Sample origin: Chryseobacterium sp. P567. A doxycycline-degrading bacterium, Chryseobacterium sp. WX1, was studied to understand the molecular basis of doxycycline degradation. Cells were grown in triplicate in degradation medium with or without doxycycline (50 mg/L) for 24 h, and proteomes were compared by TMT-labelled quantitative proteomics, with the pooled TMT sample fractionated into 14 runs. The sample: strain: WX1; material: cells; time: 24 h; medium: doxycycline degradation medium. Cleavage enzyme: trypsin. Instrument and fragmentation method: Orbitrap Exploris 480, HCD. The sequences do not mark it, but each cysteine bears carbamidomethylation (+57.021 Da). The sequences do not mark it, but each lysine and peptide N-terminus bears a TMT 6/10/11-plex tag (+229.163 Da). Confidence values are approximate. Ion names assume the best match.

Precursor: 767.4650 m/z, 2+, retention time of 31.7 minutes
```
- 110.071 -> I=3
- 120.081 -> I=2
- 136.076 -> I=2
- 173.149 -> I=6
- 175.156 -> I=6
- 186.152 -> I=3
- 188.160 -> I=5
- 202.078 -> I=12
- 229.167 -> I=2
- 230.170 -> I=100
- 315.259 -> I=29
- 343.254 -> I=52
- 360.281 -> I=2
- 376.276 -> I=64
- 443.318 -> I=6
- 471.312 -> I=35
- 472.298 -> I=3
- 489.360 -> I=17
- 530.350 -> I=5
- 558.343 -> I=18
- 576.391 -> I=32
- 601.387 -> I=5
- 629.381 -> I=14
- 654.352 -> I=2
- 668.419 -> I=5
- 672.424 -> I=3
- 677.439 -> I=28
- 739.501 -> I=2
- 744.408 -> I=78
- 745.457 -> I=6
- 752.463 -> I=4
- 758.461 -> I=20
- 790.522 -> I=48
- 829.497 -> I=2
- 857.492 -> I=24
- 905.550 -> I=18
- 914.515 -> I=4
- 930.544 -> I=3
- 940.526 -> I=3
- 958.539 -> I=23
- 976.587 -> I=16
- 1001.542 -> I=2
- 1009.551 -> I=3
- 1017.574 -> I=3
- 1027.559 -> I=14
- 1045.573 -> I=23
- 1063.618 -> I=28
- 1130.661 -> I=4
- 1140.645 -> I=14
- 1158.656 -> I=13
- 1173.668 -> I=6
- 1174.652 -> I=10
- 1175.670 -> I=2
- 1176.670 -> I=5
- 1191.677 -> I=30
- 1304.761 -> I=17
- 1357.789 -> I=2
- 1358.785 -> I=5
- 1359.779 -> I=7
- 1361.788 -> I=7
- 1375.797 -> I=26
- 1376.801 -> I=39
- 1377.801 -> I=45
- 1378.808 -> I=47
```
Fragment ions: 376.276 y1 +K, 489.360 y2 +I, 576.391 y3 +S, 677.439 y4 +T, 790.522 y5 +L, 905.550 y6 +D, 976.587 y7 +A, 1063.618 y8 +S, 1191.677 y9 +Q, 343.254 b1 +L, 471.312 b2 +Q, 558.343 b3 +S, 629.381 b4 +A, 744.408 b5 +D, 857.492 b6 +L, 958.539 b7 +T, 1045.573 b8 +S, 1158.656 b9 +I, 1173.668 y9-H2O, 1174.652 y9-NH3, 940.526 b7-H2O, 1027.559 b8-H2O, 1140.645 b9-H2O, 315.259 a1, 443.318 a2, 530.350 a3, 601.387 a4, 829.497 a6, 930.544 a7, 1017.574 a8, 1130.661 a9, 758.461 precursor-H2O++, 230.170 intact tag
Potential peptides:
- LQSADLTSIK, 70%
- IQSADLTSIK, 30%